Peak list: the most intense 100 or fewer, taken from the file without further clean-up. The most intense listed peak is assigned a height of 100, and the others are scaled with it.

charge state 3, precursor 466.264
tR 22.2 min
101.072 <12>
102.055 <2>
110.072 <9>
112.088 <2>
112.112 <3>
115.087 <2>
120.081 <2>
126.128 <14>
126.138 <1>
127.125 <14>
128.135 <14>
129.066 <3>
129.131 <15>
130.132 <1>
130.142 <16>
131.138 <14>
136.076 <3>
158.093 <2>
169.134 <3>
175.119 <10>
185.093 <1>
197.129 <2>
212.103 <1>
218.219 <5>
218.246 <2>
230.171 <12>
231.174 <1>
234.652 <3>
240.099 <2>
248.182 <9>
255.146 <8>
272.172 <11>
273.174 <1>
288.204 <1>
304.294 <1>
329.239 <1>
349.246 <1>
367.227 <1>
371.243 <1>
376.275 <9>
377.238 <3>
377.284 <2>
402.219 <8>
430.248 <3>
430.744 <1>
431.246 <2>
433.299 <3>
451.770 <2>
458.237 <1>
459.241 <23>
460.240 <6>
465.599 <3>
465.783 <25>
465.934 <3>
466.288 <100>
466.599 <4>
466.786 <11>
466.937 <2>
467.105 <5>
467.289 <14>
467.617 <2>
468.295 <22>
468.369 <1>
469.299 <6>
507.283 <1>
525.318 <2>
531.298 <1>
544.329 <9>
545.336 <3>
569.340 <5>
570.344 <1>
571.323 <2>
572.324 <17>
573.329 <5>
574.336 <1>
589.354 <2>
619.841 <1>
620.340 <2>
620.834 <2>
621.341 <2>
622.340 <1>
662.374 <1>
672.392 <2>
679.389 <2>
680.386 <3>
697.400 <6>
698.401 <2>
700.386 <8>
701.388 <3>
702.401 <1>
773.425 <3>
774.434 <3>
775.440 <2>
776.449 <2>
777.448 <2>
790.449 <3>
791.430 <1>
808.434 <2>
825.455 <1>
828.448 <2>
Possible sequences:
  (+229.16)-GN(+0.98)GIQQTPVPR (near certain, 99%)
Modified residues: a TMT 6/10/11-plex tag on the N-terminus and deamidation on N2
Formula: C57[13C]4H102N17[15N]O19
Cleavages seen: 9 of 10
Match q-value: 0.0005
Observed mass: 1395.770 Da
Residues the ladder does not order: G1-N2
Identified fragments: 459.241 is b3 | 468.295 is y4 | 572.324 is b4 | 130.142 is reporter | 129.131 is reporter | 126.128 is reporter | 127.125 is reporter | 131.138 is reporter | 128.135 is reporter | 230.171 is tag ion | 101.072 is Q immonium | 272.172 is y2 | 175.119 is y1 | 544.329 is a4 | 402.219 is b2 | 700.386 is b5 | 255.146 is y2-17 | 469.299 is y4 13C | 697.400 is y6 | 460.240 is b3 13C | 569.340 is y5 | 573.329 is b4 13C | 169.134 is internal-PV-28 | 701.388 is b5 13C | 234.652 is y4^2 | 545.336 is a4 13C | 808.434 is y7-17 | 158.093 is y1-17 | 679.389 is y6-18 | 828.448 is b6 | 197.129 is internal-PV | 112.088 is R-17 immonium | 698.401 is y6 13C | 672.392 is a5 | 574.336 is b4 13C2 | 825.455 is y7 | 273.174 is y2 13C | 570.344 is y5 13C | 231.174 is tag ion 13C | 371.243 is y3 | 130.132 is reporter

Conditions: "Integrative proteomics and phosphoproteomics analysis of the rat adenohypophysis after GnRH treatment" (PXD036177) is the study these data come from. The sample comes from Rattus norvegicus. Experimental condition: material: adenohypophysis; multiplexed conditions: negative control and GnRH (gonadorelin) treated. Protein cleavage by trypsin. Acquisition: HCD on Q Exactive HF.